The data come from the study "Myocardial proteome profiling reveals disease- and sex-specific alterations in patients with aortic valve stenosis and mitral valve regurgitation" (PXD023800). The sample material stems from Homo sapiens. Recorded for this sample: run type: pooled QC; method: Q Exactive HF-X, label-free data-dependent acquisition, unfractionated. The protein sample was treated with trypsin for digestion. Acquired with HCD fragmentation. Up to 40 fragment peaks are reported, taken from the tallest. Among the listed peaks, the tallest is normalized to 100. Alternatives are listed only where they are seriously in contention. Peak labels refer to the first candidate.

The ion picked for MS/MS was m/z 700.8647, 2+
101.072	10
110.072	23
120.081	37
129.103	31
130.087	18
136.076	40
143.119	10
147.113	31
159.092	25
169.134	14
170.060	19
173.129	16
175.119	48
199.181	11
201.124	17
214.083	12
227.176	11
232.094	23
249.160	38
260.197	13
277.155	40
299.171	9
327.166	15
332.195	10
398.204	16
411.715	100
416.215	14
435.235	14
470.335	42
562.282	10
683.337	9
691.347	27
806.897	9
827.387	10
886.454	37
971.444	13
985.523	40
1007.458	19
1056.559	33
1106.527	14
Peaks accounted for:
* 470.335 = y4
* 985.523 = y9
* 886.454 = y8
* 1056.559 = y10
* 147.113 = y1
* 129.103 = y1-H2O
* 232.094 = b3
* 130.087 = y1-NH3
* 398.204 = b5-H2O
* 327.166 = b4-H2O
* 416.215 = b5
* 260.197 = y2
* 214.083 = b3-H2O
Best match: SGSLAVDN[Deamidated]ADPILK [95%]
Modified residues: deamidation on N8 | Formula: C60H101N15O23 | Share of listed intensity explained: 35% | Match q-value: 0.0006 | Protein match: Glycogen debranching enzyme (AGL, P35573) | Organism: Homo sapiens | Measured neutral mass: 1399.715 Da